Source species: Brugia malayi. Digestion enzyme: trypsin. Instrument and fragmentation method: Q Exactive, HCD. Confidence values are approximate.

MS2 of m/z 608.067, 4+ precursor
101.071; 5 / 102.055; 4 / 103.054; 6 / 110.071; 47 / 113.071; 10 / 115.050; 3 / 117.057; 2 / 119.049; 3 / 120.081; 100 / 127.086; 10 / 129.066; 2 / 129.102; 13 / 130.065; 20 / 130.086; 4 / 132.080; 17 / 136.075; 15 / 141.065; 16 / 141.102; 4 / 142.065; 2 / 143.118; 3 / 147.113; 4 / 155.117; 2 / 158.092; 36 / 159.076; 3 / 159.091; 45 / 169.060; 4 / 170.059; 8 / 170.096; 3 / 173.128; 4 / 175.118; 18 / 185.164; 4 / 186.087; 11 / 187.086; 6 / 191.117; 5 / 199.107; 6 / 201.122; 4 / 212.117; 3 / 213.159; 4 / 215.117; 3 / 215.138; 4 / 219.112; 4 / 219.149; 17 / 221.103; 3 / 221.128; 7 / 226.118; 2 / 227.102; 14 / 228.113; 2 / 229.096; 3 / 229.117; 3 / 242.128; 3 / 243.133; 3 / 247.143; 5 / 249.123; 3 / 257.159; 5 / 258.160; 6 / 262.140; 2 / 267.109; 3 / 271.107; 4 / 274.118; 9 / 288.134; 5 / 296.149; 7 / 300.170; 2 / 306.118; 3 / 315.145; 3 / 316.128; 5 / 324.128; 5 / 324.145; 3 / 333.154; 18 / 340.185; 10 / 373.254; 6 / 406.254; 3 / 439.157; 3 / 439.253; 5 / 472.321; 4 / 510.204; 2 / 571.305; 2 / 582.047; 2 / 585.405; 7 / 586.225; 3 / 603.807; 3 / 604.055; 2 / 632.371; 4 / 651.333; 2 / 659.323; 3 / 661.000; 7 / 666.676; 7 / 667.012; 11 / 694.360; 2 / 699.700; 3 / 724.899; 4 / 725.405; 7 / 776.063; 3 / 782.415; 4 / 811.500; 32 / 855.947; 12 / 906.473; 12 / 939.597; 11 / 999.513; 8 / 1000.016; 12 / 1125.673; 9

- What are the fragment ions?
  y1 +R (175.118), y3 +VV (373.254), y4 +V (472.321), y5 +L (585.405), y7 +PE (811.500), y7(2+) (406.254), y8 +K (939.597), y9 +W (1125.673), y12(2+) +GEH (724.899), y13(2+) +D (782.415), y14(2+) +F (855.947), y15(2+) +T (906.473), y16(2+) +W (999.513), y16(3+) (666.676), y17(3+) +V (699.700), b2 +NA (186.087), b3 +F (333.154), y2-NH3 (257.159), b2-NH3 (169.060), b3-H2O (315.145), b3-NH3 (316.128), a2 (158.092), parent-NH3(4+) (603.807), int LV-CO (185.164), int AF-CO (191.117), int PE-CO (199.107), int LV (213.159), int EL-CO (215.138), int AF (219.112), int FV-CO (219.149), int TF-CO (221.128), int PE (227.102), int EL (243.133), int FV (247.143), int TF (249.123), int EH (267.109), int WT (288.134), int HW-CO (296.149), int GEH-H2O (306.118), int GEH (324.128), int HW (324.145), int PEL (340.185), int DGEH (439.157), int PELV (439.253), int GEHW (510.204), immonium E (102.055), immonium H (110.071), immonium F (120.081), immonium W (159.091), parent-NH3(4+) iso1 (604.055), y16(3+) iso1 (667.012), y12(2+) iso1 (725.405), y16(2+) iso1 (1000.016)

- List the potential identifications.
  NAFVWTFDGEHWKPELVVVR
Posterior probability: 99%

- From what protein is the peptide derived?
  Actin-related protein 2/3 complex subunit (Bma-arx-3, A0A1P6BM25), residues 80 to 99.

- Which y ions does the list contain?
  y1, y3, y4, y5, y7, y8, y9, y12, y13, y14, y15, y16 and y17.

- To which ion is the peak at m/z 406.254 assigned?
  Ion y7(2+) is the peak at m/z 406.254: the last 7 residues (PELVVVR), charge 2+.